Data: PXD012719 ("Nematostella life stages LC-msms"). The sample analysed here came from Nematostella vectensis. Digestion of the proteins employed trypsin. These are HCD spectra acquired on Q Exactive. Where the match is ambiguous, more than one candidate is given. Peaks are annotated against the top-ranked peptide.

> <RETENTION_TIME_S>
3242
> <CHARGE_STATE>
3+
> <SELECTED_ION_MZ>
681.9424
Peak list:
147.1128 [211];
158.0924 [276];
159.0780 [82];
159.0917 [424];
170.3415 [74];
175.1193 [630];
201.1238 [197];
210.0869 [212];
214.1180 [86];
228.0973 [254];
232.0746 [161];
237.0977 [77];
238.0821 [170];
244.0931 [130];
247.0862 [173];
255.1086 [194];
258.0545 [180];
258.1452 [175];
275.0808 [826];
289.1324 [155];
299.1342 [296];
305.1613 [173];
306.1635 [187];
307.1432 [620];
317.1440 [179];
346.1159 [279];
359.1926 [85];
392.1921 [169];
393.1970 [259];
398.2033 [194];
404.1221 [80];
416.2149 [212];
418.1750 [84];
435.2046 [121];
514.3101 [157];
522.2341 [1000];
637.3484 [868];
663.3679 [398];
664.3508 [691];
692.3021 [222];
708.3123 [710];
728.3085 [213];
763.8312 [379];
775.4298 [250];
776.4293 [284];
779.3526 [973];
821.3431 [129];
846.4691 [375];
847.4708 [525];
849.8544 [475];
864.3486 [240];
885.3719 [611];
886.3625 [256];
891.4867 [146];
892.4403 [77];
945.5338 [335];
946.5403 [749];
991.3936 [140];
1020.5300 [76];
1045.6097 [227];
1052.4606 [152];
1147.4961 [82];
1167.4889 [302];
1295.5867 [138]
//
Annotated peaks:
147.1128  y1
159.0917  Imm-W
232.0746  internal-C[Carbamidomethyl]A
244.0931  internal-AGD
247.0862  a2
258.0545  b2-NH3
275.0808  b2
289.1324  y2-H2O
307.1432  y2
346.1159  b3
404.1221  internal-C[Carbamidomethyl]AGD
418.1750  y3-NH3
435.2046  y3
522.2341  y4
708.3123  y5
728.3085  y11(2+)
763.8312  y12(2+)
779.3526  y6
821.3431  y13(2+)
849.8544  y14(2+)
885.3719  y15(2+)
892.4403  y7
1052.4606  y8
1167.4889  y9
1295.5867  y10
Top candidate: NC[Carbamidomethyl]AGDAC[Carbamidomethyl]KDC[Carbamidomethyl]IAWSQC[Carbamidomethyl]K
Probability: 0.99
Mods: carbamidomethylation on C2, carbamidomethylation on C7, carbamidomethylation on C10 and carbamidomethylation on C16; Explained intensity: 46%; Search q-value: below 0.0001; Taxon: Nematostella vectensis; Order not shown by the fragments: N1-C2